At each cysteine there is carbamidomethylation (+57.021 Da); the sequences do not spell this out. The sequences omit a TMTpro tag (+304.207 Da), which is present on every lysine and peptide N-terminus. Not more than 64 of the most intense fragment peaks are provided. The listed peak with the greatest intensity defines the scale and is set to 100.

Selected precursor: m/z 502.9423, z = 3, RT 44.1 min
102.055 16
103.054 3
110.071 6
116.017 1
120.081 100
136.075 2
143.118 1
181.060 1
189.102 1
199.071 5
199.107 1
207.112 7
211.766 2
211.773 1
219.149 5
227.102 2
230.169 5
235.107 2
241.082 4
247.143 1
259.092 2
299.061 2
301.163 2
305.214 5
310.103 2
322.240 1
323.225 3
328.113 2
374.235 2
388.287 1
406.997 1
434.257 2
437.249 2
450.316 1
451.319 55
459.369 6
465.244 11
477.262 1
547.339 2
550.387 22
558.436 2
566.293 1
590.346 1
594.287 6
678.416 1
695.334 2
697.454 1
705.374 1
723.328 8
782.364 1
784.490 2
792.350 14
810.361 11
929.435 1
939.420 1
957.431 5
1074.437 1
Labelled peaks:
102.055	E immonium
120.081	F immonium
207.112	internal SF-CO
219.149	internal FV-CO
235.107	internal SF
241.082	internal EE-H2O
247.143	internal FV
259.092	internal EE
305.214	tag ion
437.249	a1
451.319	y1
465.244	b1
550.387	y2
566.293	a2
594.287	b2
695.334	a3
697.454	y3
723.328	b3
782.364	a4
784.490	y4
792.350	b4-H2O
810.361	b4
929.435	a5
939.420	b5-H2O
957.431	b5
Rank 1: CEESFVK [0.99]
Modified residues: only the fixed ones; Elemental formula: C54[13C]14H109N11[15N]4O20S; Calculated mass: 1505.8045 Da; Precursor error: +0.4 ppm; Share of listed intensity explained: 81%; Cleavages seen: 6 of 6; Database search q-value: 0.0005; Stretches of unproven order: none

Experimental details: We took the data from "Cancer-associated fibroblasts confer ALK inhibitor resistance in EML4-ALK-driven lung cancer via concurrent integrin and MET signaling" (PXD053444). The sample analysed here came from Homo sapiens. Urea lysis, reduction/alkylation, Lys-C digestion, TMTpro 16-plex labelling, pooling, high-pH reversed-phase fractionation into 24 concatenated fractions; nanoLC C18 120-min gradient, Q Exactive HF-X, top-20 DDA. Sample details: run type: fraction series; extract: whole proteome (no phospho-enrichment); tmt channels: vehicle (DMSO) or ALK inhibitor (AL1), monoculture or coculture with fibroblasts, 4 replicates each; fraction: 11. Fragmentation by HCD.